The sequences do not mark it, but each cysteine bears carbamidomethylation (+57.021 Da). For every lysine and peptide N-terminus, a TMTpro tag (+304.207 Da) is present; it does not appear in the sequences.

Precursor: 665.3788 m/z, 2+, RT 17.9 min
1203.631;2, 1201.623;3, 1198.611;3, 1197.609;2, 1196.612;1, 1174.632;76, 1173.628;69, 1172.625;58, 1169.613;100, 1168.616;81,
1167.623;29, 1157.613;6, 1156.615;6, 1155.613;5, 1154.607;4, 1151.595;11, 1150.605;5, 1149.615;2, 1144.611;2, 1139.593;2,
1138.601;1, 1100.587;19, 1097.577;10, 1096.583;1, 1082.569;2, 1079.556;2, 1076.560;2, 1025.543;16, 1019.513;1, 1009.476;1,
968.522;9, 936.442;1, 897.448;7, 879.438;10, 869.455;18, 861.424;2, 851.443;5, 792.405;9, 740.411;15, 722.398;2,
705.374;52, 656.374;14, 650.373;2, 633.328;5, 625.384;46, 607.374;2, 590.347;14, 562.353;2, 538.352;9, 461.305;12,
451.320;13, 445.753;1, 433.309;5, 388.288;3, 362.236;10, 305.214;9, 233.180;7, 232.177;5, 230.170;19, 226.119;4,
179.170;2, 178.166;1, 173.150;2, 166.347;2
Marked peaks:
- 451.320: y1 +K
- 538.352: y2 +S
- 625.384: y3 +S
- 740.411: y4 +D
- 869.455: y5 +E
- 968.522: y6 +V
- 362.236: b1 +G
- 461.305: b2 +V
- 590.347: b3 +E
- 705.374: b4 +D
- 792.405: b5 +S
- 879.438: b6 +S
- 607.374: y3-H2O
- 722.398: y4-H2O
- 851.443: y5-H2O
- 861.424: b6-H2O
- 433.309: a2
- 562.353: a3
- 656.374: precursor-H2O++
- 305.214: intact tag
Interpretation: GVEDSSK, almost certain, 99%
PTMs: only the fixed ones
Formula: C44[13C]14H98N10[15N]4O20
Calculated mass: 1328.7433 Da
Error: -0.2 ppm
Intensity explained: 31%
Bond coverage: 6 of 6
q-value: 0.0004
Residues whose order the peaks leave open: none

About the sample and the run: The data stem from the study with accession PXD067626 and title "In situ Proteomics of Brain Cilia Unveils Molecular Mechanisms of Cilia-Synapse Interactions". Species: Mus musculus. The sample: extract: streptavidin-enriched biotinylated proteins; fraction: fraction 1. Cleavage enzyme: trypsin. Ion dissociation was performed by HCD.